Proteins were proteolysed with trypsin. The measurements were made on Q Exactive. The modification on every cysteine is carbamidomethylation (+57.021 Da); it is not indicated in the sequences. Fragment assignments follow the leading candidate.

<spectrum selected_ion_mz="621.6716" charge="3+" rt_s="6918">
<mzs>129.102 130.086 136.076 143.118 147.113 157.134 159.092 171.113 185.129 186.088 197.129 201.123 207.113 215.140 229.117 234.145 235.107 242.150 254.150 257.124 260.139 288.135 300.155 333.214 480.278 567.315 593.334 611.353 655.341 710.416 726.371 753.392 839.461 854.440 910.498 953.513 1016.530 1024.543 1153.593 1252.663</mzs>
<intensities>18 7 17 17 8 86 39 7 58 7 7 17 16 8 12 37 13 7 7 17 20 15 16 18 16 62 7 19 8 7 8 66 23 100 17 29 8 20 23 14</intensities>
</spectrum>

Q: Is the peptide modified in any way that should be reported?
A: No, none.

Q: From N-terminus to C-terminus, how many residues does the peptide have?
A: 18 amino acid residues.

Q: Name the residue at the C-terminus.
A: K, that is, lysine.

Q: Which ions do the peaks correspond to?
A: {"854.44": "y7", "157.13": "a2", "753.39": "y6", "567.32": "y5", "185.13": "b2", "159.09": "imm(W)", "234.15": "y2", "953.51": "y8", "1153.59": "y10", "839.46": "b9", "1024.54": "y9", "260.14": "int(TW-CO)", "611.35": "b7", "333.21": "y3", "129.10": "y1-H2O", "257.12": "int(AGQ)", "143.12": "int(GL-CO)", "910.50": "b10", "201.12": "int(VT)", "300.16": "int(VEA)", "480.28": "y4", "207.11": "int(SF-CO)", "288.14": "int(TW)", "1252.66": "y11", "235.11": "int(SF)", "229.12": "int(VE)", "147.11": "y1", "710.42": "b8", "186.09": "int(GQ)", "171.11": "int(GL)", "593.33": "b7-H2O", "242.15": "int(LAG)", "130.09": "y1-NH3"}

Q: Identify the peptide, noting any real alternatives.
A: ALAGQGLVEAVTWSFVSK (firm, 99%)

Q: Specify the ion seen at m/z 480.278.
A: m/z 480.278 corresponds to y4, i.e. the last 4 residues (FVSK), charge 1+.